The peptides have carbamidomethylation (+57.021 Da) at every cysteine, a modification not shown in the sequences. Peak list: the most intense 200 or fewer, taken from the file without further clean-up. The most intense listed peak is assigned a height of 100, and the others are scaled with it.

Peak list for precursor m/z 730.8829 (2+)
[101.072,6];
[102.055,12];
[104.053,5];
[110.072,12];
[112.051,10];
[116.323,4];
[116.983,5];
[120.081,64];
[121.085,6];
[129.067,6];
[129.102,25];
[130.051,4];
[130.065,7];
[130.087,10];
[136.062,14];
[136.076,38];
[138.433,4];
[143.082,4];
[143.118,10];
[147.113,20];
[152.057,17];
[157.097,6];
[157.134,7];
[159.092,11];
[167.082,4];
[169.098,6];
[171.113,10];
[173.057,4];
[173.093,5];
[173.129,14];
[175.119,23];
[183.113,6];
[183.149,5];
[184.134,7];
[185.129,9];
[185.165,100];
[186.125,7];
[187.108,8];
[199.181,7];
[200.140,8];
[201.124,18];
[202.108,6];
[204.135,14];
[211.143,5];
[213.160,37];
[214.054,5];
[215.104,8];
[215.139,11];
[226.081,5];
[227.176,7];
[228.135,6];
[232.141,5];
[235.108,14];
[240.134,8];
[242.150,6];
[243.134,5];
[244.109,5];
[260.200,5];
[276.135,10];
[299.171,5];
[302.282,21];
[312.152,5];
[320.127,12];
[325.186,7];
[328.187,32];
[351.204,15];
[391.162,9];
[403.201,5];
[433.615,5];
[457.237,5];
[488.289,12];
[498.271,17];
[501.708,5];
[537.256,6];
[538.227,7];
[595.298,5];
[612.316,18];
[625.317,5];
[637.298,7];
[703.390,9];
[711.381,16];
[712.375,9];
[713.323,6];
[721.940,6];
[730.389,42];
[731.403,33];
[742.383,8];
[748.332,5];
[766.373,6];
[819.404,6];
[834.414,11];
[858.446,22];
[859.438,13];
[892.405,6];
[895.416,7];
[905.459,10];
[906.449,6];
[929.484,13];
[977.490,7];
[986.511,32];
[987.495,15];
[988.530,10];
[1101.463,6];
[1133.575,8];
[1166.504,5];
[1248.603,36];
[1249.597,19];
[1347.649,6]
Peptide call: IVDFGAFVNFFGK [0.99]
Formula: C73H101N15O17
Calculated mass: 1459.7500 Da
Matched intensity: 43%
Cleavages seen: 11 of 12
Measured neutral mass: 1459.751 Da
Residues the ladder does not order: I1-V2
Fragment matches: internal GA-CO 101.072 | imm F 120.081 | imm F isotope 121.085 | internal GA 129.067 | y1-H2O 129.102 | y1-NH3 130.087 | y1 147.113 | a2 185.165 | y2-H2O 186.125 | y2-NH3 187.108 | y2 204.135 | b2 213.160 | internal VD 215.104 | internal FGA 276.135 | b3 328.187 | y3 351.204 | internal DFGA 391.162 | b4-H2O 457.237 | y4 498.271 | y5 612.316 | y6 711.381 | y7 858.446 | y8 929.484 | y9 986.511 | y10 1133.575 | y11 1248.603 | y11 isotope 1249.597

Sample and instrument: enzyme=trypsin. Fragment spectra were generated by HCD and measured on Q Exactive HF-X.